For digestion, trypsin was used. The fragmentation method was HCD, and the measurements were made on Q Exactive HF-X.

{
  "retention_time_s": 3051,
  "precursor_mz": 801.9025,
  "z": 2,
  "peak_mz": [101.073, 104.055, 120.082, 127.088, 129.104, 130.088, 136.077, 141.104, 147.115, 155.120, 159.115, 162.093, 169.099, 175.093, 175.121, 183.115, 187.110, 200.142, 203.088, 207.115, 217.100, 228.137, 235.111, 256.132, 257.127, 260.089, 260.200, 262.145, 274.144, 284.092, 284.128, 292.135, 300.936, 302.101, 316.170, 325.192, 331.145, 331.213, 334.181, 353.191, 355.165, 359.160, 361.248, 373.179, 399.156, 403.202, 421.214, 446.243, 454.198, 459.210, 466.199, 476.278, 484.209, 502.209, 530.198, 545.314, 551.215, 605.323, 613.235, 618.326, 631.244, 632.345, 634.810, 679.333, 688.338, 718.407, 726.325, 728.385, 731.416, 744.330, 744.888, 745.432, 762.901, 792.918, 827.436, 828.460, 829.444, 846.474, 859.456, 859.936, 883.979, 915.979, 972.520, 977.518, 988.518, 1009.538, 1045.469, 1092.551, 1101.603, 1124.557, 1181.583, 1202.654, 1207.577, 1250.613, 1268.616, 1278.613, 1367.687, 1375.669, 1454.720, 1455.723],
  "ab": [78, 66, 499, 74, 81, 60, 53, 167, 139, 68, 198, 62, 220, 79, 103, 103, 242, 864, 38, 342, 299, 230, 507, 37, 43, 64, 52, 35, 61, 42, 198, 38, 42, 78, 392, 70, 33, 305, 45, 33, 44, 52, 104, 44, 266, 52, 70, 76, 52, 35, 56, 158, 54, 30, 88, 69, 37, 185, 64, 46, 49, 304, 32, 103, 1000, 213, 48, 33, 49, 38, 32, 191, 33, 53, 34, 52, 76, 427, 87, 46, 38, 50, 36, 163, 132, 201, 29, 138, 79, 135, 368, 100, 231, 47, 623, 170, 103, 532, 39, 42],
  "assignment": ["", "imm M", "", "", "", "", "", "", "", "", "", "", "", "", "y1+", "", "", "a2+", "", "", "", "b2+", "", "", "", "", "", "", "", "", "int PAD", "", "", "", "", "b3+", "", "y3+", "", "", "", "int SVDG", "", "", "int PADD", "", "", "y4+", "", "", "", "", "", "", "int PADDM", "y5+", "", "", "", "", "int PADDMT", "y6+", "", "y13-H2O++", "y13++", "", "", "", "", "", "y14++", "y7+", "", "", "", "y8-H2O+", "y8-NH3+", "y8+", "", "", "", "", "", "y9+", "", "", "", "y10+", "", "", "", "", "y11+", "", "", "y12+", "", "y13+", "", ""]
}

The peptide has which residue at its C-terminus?
Arginine, written R.

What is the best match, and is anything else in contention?
NLPADDMTLSVDGVR
Assignment confidence: confident, 99%
Likely interfering peptide: EGDVTIEQLQDLSR, charge 2, m/z 801.91; its peaks: b3+ at 302.101, y5+ at 618.326, y6+ at 731.416, y8+ at 988.518, y9+ at 1101.603, y10+ at 1202.654